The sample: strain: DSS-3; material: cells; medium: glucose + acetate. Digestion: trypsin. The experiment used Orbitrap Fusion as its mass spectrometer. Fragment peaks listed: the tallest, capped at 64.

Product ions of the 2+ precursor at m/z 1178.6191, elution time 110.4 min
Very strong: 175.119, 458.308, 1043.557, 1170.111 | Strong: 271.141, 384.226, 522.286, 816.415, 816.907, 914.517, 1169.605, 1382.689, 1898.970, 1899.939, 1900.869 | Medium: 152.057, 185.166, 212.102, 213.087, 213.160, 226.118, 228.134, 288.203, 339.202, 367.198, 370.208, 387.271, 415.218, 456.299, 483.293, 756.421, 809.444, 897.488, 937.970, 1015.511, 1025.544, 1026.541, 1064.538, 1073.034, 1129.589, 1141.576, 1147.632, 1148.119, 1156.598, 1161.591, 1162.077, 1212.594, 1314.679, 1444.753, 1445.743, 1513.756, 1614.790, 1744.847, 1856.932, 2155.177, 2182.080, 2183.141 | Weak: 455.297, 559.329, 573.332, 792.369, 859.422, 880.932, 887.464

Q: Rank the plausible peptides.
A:
1) VLNGVLETMGLADEGQRDAVLR, probability 99%

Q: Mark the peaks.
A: {"175.119": "y1", "288.203": "y2", "387.271": "y3", "458.308": "y4", "573.332": "y5", "914.517": "y8", "1043.557": "y9", "816.415": "y15++", "880.932": "y16++", "1015.511": "y19++", "213.160": "b2", "384.226": "b4", "483.293": "b5", "897.488": "y8-NH3", "1025.544": "y9-H2O", "1026.541": "y9-NH3", "1212.594": "y11-NH3", "1382.689": "y13-NH3", "1513.756": "y14-NH3", "1614.790": "y15-NH3", "1856.932": "y17-NH3", "367.198": "b4-NH3", "809.444": "b8-NH3", "185.166": "a2", "455.297": "a5", "1169.605": "precursor-H2O++", "1170.111": "precursor-NH3++", "228.134": "internal LN", "271.141": "internal NGV"}

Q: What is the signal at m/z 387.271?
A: m/z 387.271 is due to y3, that is, the last 3 residues (VLR), charge 1+.

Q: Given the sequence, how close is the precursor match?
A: m/z (calc) = 1178.6181; error = +0.8 ppm.